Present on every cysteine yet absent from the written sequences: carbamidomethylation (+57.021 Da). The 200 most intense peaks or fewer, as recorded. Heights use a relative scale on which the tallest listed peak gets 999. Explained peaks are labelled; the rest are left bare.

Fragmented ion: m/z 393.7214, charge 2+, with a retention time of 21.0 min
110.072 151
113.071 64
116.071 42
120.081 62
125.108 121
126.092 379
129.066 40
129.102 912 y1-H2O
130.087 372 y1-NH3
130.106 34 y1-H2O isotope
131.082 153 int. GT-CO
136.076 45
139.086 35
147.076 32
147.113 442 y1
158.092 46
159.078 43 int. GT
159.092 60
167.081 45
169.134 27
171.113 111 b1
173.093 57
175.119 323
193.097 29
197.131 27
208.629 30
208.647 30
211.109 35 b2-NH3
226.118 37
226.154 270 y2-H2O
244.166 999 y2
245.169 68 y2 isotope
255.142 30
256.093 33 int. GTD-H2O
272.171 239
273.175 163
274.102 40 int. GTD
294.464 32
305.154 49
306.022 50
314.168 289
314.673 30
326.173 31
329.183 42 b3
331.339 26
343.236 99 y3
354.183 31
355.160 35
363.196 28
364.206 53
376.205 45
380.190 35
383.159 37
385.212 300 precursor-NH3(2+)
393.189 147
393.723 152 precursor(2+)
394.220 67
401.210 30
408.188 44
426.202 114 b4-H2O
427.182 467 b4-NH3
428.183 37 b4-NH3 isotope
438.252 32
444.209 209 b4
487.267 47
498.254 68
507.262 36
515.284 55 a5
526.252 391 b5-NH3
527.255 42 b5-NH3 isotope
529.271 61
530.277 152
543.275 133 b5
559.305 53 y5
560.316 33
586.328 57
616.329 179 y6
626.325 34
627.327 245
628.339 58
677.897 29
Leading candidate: (ac)-KGTDVPK (confidence 0.90)
Molecular formula: C34H59N9O12
Calculated mass: 785.4283 Da
Matched intensity: 59%
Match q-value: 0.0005
Precursor neutral mass: 785.428 Da
Residues the ladder does not order: none

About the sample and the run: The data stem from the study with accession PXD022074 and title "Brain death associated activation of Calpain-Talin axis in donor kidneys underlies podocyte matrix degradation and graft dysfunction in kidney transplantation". Sample origin: Homo sapiens. Sample details: run type: fraction series; material: kidney cortex biopsy, pooled; fraction: gel slice 16. The protease here was trypsin. The peptides were measured on Q Exactive HF.